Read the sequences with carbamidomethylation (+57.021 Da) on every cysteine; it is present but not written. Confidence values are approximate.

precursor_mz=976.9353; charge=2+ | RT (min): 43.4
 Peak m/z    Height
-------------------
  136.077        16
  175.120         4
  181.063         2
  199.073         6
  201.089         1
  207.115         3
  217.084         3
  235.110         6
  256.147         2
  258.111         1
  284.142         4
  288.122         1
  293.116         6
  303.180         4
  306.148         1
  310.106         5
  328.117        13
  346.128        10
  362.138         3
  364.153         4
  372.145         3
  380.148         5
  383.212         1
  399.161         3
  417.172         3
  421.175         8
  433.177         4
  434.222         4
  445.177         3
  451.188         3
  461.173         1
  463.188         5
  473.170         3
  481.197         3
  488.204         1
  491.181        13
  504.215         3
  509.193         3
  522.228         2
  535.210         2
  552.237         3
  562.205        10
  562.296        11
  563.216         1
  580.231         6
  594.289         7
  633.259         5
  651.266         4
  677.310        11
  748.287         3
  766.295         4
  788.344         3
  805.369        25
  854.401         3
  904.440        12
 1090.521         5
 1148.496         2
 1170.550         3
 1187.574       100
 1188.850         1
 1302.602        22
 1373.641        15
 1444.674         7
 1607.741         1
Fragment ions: 175.120 y1 | 303.180 y2 | 434.222 y3 | 677.310 y5 | 805.369 y6 | 904.440 y7 | 1090.521 y8 | 1187.574 y9 | 594.289 y9^2 | 1302.602 y10 | 1373.641 y11 | 1444.674 y12 | 1607.741 y13 | 217.084 b2 | 346.128 b3 | 509.193 b4 | 580.231 b5 | 651.266 b6 | 766.295 b7 | 1148.496 b10 | 788.344 y6-NH3 | 1170.550 y9-NH3 | 199.073 b2-H2O | 328.117 b3-H2O | 491.181 b4-H2O | 633.259 b6-H2O | 748.287 b7-H2O | 481.197 a4 | 552.237 a5 | 207.115 int. YA-CO | 235.110 int. YA | 256.147 int. PW-CO | 258.111 int. AAD | 284.142 int. PW | 293.116 int. EY | 306.148 int. YAA | 362.138 int. SEY-H2O | 364.153 int. EYA | 380.148 int. SEY | 383.212 int. PWV | 421.175 int. YAAD | 451.188 int. SEYA | 136.077 immonium Y
Peptide: ESEYAADPWVQDQMQR
Reliability: 99%
Chemical formula: C83H121N23O30S
Mass error: +9.7 ppm
Bond coverage: 13 of 15
Protein's organism: Homo sapiens
Order taken from the database: E1-S2, D12-Q13

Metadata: The origin of the sample is Homo sapiens. Acquired with HCD fragmentation.